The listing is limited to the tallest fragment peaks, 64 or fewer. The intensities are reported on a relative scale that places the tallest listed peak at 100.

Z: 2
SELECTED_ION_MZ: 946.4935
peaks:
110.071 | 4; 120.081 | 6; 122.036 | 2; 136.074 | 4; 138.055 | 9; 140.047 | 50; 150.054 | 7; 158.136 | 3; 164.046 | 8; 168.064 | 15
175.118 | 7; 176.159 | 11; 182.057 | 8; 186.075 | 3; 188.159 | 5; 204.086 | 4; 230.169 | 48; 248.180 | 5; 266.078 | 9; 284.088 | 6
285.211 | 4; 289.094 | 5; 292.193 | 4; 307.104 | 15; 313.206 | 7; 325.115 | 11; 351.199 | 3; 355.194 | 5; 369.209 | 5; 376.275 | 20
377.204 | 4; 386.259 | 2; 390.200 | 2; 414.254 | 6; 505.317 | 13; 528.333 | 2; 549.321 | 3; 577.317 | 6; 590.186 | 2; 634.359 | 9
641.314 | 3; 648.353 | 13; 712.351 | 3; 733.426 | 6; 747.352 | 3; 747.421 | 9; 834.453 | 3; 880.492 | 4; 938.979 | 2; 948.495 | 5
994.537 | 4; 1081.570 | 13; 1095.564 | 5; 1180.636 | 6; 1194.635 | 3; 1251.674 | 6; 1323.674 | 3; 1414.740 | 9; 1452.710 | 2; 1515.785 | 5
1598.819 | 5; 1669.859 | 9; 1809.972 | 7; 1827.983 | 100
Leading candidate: [+229.1629]-M[+15.9949]TYAVSNFVEEK[+229.1629]
Conf.: firm, 99%
Modifications: a TMT 6/10/11-plex tag on the N-terminus, oxidation on M1 and a TMT 6/10/11-plex tag on K12
Molecular formula: C79[13C]8H136N16[15N]2O26S
Intensity explained: 38%
Backbone bonds with an ion: 11 of 11
Protein match: AAA+ ATPase domain-containing protein (NEMVEDRAFT_v1g159788, A7RKK0)
Taxon: Nematostella vectensis
Measured neutral mass: 1890.972 Da
Order not fixed by the main ion series: none
Fragment annotation: 376.28 -> y1 +K[+229.1629], 505.32 -> y2 +E, 634.36 -> y3 +E, 733.43 -> y4 +V, 880.49 -> y5 +F, 994.54 -> y6 +N, 1081.57 -> y7 +S, 1180.64 -> y8 +V, 1251.67 -> y9 +A, 1414.74 -> y10 +Y, 1515.79 -> y11 +T, 377.20 -> b1 +[+229.1629]-M[+15.9949], 641.31 -> b3 +TY, 712.35 -> b4 +A, 414.25 -> b2-CH4SO, 577.32 -> b3-CH4SO, 648.35 -> b4-CH4SO, 747.42 -> b5-CH4SO, 834.45 -> b6-CH4SO, 948.50 -> b7-CH4SO, 1095.56 -> b8-CH4SO, 1194.64 -> b9-CH4SO, 1323.67 -> b10-CH4SO, 1452.71 -> b11-CH4SO, 120.08 -> immonium F, 136.07 -> immonium Y, 230.17 -> tag ion

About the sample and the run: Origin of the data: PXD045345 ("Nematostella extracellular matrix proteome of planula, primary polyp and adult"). Derived from Nematostella vectensis. Protein cleavage by trypsin. Spectra were acquired on Q Exactive.